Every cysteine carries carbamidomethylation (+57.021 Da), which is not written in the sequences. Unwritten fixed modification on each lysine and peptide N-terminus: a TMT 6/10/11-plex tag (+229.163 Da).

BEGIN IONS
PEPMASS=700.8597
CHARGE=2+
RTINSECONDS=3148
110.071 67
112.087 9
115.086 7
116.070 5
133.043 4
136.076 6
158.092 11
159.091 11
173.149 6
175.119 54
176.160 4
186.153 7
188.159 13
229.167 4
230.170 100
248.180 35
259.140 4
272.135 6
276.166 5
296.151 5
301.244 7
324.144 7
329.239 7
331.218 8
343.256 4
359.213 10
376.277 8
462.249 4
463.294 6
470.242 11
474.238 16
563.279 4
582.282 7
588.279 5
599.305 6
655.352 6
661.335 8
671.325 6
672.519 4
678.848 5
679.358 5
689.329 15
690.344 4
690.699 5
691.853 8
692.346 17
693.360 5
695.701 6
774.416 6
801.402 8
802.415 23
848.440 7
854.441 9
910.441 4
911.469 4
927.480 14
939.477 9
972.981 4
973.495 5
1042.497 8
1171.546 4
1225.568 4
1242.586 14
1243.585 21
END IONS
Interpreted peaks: {"175.119": "y1", "276.166": "y2", "462.249": "y3", "599.305": "y4", "927.480": "y7", "1042.497": "y8", "359.213": "b1", "474.238": "b2", "588.279": "b3", "689.329": "b4", "802.415": "b5", "939.477": "b6", "470.242": "b6++", "563.279": "b7++", "158.092": "y1-NH3", "259.140": "y2-NH3", "582.282": "y4-NH3", "671.325": "b4-H2O", "331.218": "a1", "661.335": "a4", "774.416": "a5", "691.853": "parent-H2O++", "692.346": "parent-NH3++", "296.151": "HW-CO internal", "324.144": "HW internal", "110.071": "imm H", "112.087": "imm R-NH3", "159.091": "imm W", "230.170": "whole tag"}
Proposed sequence: EDNTIHWTR, 99%
PTMs: only the fixed ones
Monoisotopic mass: 1399.7047 Da
Bonds covered: 8 of 8
Taxon: Bos taurus
Neutral mass: 1399.705 Da
Stretches of unproven order: none

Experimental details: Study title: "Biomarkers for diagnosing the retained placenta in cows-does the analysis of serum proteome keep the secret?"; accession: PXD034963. The analysed material came from Bos taurus. Experimental condition: material: serum; time: 12-24 h after calving; mixed groups: retained placenta and physiologic puerperium samples plus pooled internal standard. Proteolytic enzyme: trypsin. Recorded on Q Exactive.